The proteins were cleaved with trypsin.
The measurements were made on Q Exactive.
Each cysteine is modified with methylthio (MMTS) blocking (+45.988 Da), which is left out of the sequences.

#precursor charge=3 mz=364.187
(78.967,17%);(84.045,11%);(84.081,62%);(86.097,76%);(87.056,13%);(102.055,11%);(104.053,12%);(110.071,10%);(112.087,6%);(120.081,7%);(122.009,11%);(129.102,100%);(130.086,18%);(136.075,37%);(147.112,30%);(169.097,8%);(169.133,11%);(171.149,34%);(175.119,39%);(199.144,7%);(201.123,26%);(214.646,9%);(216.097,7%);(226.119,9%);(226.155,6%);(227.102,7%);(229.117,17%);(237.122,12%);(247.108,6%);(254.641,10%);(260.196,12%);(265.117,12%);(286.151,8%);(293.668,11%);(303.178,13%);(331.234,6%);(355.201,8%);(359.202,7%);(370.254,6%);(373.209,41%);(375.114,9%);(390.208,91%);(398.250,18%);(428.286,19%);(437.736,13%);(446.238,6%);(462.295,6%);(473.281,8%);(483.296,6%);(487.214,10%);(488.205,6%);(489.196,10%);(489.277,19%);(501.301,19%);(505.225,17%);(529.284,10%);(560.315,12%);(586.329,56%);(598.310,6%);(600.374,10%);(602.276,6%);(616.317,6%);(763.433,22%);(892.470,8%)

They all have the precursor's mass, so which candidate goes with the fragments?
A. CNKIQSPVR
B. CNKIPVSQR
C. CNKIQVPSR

The answer is B. Matched b and y ions stand at 4 for A, 8 for B and 5 for C.

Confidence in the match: 0.99
Interpreted peaks:
  84.045 imm(Q-NH3)
  84.081 imm(K-NH3)
  86.097 imm(L/I)
  87.056 imm(N)
  112.087 imm(R-NH3)
  122.009 a1
  175.119 y1
  286.151 y2-NH3
  293.668 y5 2+
  303.178 y2
  375.114 b3-NH3
  390.208 y3
  487.214 b4-H2O
  489.277 y4
  505.225 b4
  586.329 y5
  602.276 b5
Another precursor seems to contribute: RVAAMSVAQR, charge 3, m/z 363.54; its peaks: b4 398.250, y4 473.281, y5 560.315, b6 616.317